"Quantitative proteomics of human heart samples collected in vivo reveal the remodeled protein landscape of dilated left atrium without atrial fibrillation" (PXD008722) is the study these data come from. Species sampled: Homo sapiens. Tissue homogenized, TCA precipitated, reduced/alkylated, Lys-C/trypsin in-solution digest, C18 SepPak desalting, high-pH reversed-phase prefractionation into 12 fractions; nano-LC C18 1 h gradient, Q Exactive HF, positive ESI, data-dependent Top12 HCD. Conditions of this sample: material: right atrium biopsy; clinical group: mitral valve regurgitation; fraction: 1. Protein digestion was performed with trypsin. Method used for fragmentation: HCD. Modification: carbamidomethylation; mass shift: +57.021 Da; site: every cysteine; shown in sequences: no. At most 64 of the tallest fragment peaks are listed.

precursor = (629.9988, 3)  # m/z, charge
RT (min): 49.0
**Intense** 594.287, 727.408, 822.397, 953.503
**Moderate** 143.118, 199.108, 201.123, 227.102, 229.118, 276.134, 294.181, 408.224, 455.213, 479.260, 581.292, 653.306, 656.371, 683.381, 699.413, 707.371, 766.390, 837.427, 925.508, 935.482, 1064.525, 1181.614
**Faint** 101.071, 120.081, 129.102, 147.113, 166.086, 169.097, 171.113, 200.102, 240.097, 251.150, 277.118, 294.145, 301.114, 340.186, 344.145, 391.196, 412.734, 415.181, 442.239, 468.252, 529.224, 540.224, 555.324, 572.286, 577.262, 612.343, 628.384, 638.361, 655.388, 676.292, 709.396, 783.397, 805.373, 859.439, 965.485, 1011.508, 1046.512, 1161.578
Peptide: AVDRLTAPELDIDANFK
ID confidence: 99%
Modified residues: none | Molecular formula: C83H134N22O28 | Calculated mass: 1886.9738 Da | Protein: Titin (TTN, Q8WZ42) | Location: 29275-29291 | Taxon: Homo sapiens | Observed mass: 1886.975 Da
Assigned peaks: [(120.081, "Imm-F"), (129.102, "y1-18"), (143.118, "a2"), (147.113, "y1"), (169.097, "internal-AP"), (171.113, "b2"), (199.108, "internal-PE-28"), (201.123, "internal-LD-28"), (227.102, "internal-PE"), (229.118, "internal-LD"), (294.181, "y2"), (301.114, "internal-DAN"), (340.186, "internal-PEL"), (344.145, "internal-DID"), (391.196, "y3-17"), (408.224, "y3"), (412.734, "b8^2"), (415.181, "internal-DIDA"), (442.239, "b4"), (455.213, "internal-PELD"), (479.260, "y4"), (555.324, "b5"), (572.286, "y10-18^2"), (577.262, "y5-17"), (581.292, "y10^2"), (594.287, "y5"), (638.361, "b6-18"), (656.371, "b6"), (699.413, "a7"), (707.371, "y6"), (709.396, "b7-18"), (727.408, "b7"), (805.373, "y7-17"), (822.397, "y7"), (859.439, "y15^2"), (925.508, "a9"), (935.482, "y8"), (953.503, "b9"), (1046.512, "y9-18"), (1064.525, "y9"), (1161.578, "y10"), (1181.614, "b11")]